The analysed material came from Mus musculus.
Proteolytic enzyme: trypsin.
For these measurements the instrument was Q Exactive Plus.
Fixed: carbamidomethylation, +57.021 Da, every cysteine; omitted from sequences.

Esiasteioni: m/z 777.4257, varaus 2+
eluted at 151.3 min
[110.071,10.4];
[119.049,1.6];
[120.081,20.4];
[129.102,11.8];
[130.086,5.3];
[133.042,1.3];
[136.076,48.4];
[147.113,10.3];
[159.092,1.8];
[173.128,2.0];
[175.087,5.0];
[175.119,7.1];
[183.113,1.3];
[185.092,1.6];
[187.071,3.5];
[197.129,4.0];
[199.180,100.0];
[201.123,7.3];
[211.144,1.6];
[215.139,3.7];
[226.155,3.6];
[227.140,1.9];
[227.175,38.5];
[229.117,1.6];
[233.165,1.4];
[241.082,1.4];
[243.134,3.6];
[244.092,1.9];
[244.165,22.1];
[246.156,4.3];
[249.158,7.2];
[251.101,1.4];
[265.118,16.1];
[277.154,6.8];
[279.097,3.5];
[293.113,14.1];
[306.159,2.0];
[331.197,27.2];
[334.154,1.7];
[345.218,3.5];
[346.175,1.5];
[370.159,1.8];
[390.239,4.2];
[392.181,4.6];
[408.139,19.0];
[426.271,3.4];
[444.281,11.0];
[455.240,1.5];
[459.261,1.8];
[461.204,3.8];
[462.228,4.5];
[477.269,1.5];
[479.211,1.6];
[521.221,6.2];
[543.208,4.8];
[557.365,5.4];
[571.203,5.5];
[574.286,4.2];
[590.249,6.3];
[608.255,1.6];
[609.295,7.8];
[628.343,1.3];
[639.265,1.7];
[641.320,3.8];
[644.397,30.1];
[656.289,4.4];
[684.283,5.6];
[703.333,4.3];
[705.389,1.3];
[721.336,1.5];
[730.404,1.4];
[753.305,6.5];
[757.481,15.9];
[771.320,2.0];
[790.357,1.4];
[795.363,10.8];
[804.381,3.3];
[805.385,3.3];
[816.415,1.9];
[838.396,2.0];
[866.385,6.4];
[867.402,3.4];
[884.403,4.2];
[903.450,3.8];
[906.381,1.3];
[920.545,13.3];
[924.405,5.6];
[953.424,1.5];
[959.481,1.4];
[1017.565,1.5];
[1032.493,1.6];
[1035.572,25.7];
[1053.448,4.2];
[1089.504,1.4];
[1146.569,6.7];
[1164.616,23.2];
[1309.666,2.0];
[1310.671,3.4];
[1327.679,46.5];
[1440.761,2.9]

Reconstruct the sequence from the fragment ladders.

Precursor m/z 777.4257, charge 2+, neutral mass 1552.837 Da.

y ions, from the C-terminus, starting at water plus a proton (19.018):
y1 147.113: +128.095 = K
y2 244.165: +97.052 = P
y3 331.197: +87.032 = S
y4 444.281: +113.084 = L/I
y5 557.365: +113.084 = L/I
y6 644.397: +87.032 = S
y7 757.481: +113.084 = L/I
y8 920.545: +163.064 = Y
y9 1035.572: +115.027 = D
y10 1164.616: +129.044 = E
y11 1327.679: +163.063 = Y
y12 1440.761: +113.082 = L/I
Last y -> MH+ (whole peptide): 113.08 = L/I

b ladder (N-terminus first), start = proton (1.007):
b2 227.175: +226.168 = a gap consistent with L/I + L/I
b3 390.239: +163.064 = Y

Assigned peptide IIYEDYISILSPK, theoretical mass 1552.839 Da. The mass differences alone cannot distinguish L from I.

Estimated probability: 0.99
Peak identities: a2 = 199.180, Imm-Y = 136.076, y11 = 1327.679, b2 = 227.175, y6 = 644.397, y3 = 331.197, y9 = 1035.572, y10 = 1164.616, y2 = 244.165, int YED = 408.139, int YE-CO = 265.118, y7 = 757.481, int YE = 293.113, y8 = 920.545, y1-H2O = 129.102, y4 = 444.281, y1 = 147.113, int IS = 201.123, int IY-CO = 249.158, int IY = 277.154, int IYED = 521.221, int YEDY = 571.203, y5 = 557.365, y1-NH3 = 130.086, int DYI = 392.181, b3 = 390.239, y2-H2O = 226.155, int DY = 279.097, y4-H2O = 426.271, y12 = 1440.761, int IS-CO = 173.128, y11-H2O = 1309.666, y2-NH3 = 227.140, int DYIS = 479.211, int SP = 185.092, y9-H2O = 1017.565, int YISI = 477.269, int DY-CO = 251.101, int IS-H2O = 183.113